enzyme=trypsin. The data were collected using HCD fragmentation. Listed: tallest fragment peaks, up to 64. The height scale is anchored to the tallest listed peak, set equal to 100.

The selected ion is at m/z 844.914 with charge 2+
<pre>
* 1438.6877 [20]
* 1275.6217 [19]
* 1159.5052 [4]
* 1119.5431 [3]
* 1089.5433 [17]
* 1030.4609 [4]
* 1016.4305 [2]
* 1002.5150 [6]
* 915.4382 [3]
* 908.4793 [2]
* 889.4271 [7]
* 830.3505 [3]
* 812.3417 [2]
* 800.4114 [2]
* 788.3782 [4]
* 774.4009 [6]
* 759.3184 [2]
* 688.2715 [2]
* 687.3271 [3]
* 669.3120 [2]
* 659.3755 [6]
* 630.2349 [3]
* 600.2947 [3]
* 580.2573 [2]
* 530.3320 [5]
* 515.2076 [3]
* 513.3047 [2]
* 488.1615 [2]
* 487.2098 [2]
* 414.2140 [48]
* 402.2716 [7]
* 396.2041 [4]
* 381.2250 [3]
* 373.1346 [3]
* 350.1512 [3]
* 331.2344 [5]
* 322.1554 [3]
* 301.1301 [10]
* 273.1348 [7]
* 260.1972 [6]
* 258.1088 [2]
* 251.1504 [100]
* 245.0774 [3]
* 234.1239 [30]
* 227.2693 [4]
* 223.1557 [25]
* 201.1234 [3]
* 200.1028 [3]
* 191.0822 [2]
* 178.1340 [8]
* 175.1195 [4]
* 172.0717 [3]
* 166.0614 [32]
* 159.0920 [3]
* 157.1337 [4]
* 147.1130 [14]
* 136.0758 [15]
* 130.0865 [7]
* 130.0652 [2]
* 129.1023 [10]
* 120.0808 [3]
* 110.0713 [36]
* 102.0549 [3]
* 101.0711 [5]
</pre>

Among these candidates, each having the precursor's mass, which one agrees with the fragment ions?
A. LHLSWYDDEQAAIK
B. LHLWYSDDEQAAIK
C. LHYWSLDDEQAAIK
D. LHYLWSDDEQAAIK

C, peptide LHYWSLDDEQAAIK.

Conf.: 90%
Peak labels:
251.1504,b2+
414.2140,b3+
110.0713,imm H
223.1557,a2+
1438.6877,y12+
1275.6217,y11+
1089.5433,y10+
136.0758,imm Y
147.1130,y1+
129.1023,y1-H2O+
301.1301,internal-HY
130.0865,y1-NH3+
889.4271,y8+
273.1348,internal-HY-CO
402.2716,y4+
260.1972,y2+
1002.5150,y9+
659.3755,y6+
774.4009,y7+
331.2344,y3+
101.0711,imm Q
530.3320,y5+
396.2041,b3-H2O+
788.3782,y13++
1030.4609,b8+
1159.5052,b9+
159.0920,imm W
687.3271,b5+
200.1028,internal-QA
322.1554,internal-YW-CO
350.1512,internal-YW
915.4382,b7+
245.0774,internal-DE
600.2947,b4+
102.0549,imm E
373.1346,internal-DEQ
201.1234,internal-SL
488.1615,internal-DDEQ
513.3047,y5-NH3+
669.3120,b5-H2O+
800.4114,b6+
487.2098,internal-HYW
258.1088,internal-EQ
580.2573,b9++